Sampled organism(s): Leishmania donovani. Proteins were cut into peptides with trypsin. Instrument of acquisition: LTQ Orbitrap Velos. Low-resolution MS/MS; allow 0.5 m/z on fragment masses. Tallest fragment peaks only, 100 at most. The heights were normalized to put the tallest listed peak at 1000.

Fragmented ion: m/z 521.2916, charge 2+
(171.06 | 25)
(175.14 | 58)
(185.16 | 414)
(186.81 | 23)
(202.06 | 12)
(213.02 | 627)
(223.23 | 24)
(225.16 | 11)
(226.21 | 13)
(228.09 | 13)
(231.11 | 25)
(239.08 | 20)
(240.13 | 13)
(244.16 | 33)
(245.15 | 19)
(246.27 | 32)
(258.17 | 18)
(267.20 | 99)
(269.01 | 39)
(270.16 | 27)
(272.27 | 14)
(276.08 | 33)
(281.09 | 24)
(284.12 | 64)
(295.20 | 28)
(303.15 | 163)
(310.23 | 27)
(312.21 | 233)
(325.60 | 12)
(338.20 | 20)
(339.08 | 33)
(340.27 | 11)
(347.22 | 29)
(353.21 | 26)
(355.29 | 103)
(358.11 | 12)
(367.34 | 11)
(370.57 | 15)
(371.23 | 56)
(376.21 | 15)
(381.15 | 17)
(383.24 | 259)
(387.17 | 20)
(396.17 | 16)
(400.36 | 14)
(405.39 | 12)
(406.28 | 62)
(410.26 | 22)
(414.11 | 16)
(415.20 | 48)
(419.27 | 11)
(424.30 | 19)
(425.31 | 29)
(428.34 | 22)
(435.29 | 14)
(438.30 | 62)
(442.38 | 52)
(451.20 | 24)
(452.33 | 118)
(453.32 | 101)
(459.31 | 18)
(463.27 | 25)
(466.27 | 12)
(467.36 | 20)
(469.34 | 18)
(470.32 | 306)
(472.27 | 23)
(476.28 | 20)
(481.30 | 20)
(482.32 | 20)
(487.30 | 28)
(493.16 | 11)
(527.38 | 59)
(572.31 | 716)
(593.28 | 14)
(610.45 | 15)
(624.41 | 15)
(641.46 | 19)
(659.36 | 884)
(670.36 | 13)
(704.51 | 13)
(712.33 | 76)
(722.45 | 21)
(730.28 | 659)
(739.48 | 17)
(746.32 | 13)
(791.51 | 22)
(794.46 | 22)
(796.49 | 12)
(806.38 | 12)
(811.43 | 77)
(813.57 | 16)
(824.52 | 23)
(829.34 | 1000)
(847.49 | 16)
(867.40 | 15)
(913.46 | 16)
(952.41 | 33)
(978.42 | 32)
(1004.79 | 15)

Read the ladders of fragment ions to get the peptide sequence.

For precursor m/z 521.2916 and charge 2+: neutral mass 1040.569 Da.

The y series goes from the C-terminus, and its starting value is water plus a proton (19.018):
y1 175.14: +156.12 = R
y2 246.27: +71.13 = A
y3 303.15: +56.88 = G
y? 572.31: +269.16 = a gap, perhaps L/I + R
y? 659.36: +87.05 = S
y? 730.28: +70.92 = A
y? 829.34: +99.06 = V
From the final y ion to the whole peptide (MH+): 212.24 = a gap, perhaps D + P, or L/I + V

b ladder as read from the N-terminus, with a proton (1.007) as the base:
b2 213.02: +212.01 = a gap, perhaps D + P, or L/I + V
b3 312.21: +99.19 = V
b4 383.24: +71.03 = A
b5 470.32: +87.08 = S
b6 527.38: +57.06 = G

Joining the ladders at b 527.38 and y 303.15: 212.05 = a gap, perhaps D + P, or L/I + V

Result: [gap 212.01]VASG[gap 212.05]GAR, incomplete where a mass is shown.

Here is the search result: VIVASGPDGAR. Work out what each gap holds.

212.01: VI, 212.152 by calculation
212.05: PD, 212.080 by calculation
Calculated mass 1040.561 Da; observed 1040.569 Da.

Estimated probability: 99%
Fragment ions: y1 (175.14), a2 (185.16), b2 (213.02), y2 (246.27), a3 (284.12), y3 (303.15), b3 (312.21), a4 (355.29), b4 (383.24), b5-H2O (452.33), b5 (470.32), b6 (527.38), y6 (572.31), y7 (659.36), y8-H2O (712.33), y8 (730.28), y9-H2O (811.43), y9 (829.34)